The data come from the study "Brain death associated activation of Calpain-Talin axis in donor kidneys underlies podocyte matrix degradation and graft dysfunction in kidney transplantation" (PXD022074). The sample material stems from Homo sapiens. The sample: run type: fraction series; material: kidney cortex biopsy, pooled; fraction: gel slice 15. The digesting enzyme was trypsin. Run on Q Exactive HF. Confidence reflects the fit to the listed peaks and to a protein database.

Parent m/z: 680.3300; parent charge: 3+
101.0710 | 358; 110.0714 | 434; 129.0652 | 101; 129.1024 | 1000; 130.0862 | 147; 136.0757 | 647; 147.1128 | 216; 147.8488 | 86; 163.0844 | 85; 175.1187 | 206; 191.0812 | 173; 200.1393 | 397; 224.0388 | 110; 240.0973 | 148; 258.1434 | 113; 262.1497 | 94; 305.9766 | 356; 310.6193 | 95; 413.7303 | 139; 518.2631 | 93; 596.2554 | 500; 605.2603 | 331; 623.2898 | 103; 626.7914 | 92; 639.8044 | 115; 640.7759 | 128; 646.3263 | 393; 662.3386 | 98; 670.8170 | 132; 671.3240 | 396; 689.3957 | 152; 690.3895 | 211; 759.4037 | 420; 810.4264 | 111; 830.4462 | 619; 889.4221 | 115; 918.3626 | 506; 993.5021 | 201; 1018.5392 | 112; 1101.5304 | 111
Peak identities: 175.1187 (y1); 518.2631 (y4); 646.3263 (y5); 759.4037 (y6); 830.4462 (y7); 993.5021 (y8); 918.3626 (b7); 605.2603 (b9^2+); 640.7759 (b10^2+); 596.2554 (b9-H2O^2+); 101.0710 (imm. Q); 136.0757 (imm. Y)
Shortlist:
  IS(+27.99)REEC(+57.02)DKYALQSQQR [30%]
  (+27.99)-ISREEC(+57.02)DKYALQSQQR [5%]
Neutral mass: 2037.968 Da